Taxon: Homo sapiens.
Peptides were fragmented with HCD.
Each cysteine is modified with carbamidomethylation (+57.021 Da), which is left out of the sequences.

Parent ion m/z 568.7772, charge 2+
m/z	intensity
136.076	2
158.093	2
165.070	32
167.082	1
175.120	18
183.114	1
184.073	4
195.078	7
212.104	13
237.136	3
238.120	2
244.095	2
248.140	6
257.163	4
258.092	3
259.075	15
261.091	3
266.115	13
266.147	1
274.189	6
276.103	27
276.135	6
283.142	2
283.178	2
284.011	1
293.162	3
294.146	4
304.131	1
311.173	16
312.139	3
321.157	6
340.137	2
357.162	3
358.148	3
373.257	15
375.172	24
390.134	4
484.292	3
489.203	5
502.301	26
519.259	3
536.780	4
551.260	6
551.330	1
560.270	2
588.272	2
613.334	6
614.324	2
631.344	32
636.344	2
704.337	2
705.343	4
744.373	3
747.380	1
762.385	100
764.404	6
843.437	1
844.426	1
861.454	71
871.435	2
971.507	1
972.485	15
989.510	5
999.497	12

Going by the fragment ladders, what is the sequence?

The precursor has m/z 568.7772 and charge 2+, which gives a neutral mass of 1135.540 Da.

y series, reading in from the C-terminus, initial value water plus a proton (19.018):
y1 175.120: +156.102 = R
y2 274.189: +99.069 = V
y3 373.257: +99.068 = V
y4 502.301: +129.044 = E
y5 631.344: +129.043 = E
y6 762.385: +131.041 = M
y7 861.454: +99.069 = V
y8 989.510: +128.056 = Q
Gap between the last y ion and the whole peptide (MH+): 147.04 = M(+15.99)

b series from the N-terminal end, starting value H+ (1.007):
b2 276.103: +275.096 = tentatively M(+15.99) + Q, order unknown
b3 375.172: +99.069 = V

The peptide that matches is M[Oxidation]QVMEEVVR, with a calculated mass of 1135.537 Da.

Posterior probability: 99%
Peak identities: 158.093 = y1-NH3+, 175.120 = y1+, 212.104 = b2-CH4SO+, 257.163 = y2-NH3+, 258.092 = b2-H2O+, 259.075 = b2-NH3+, 261.091 = int(ME), 274.189 = y2+, 276.103 = b2+, 311.173 = b3-CH4SO+, 357.162 = b3-H2O+, 358.148 = b3-NH3+, 373.257 = y3+, 375.172 = b3+, 390.134 = int(MEE), 484.292 = y4-H2O+, 489.203 = int(VMEE), 502.301 = y4+, 536.780 = p-CH4SO++, 560.270 = p-NH3++, 613.334 = y5-H2O+, 614.324 = y5-NH3+, 631.344 = y5+, 744.373 = y6-H2O+, 762.385 = y6+, 843.437 = y7-H2O+, 844.426 = y7-NH3+, 861.454 = y7+, 971.507 = y8-H2O+, 972.485 = y8-NH3+, 989.510 = y8+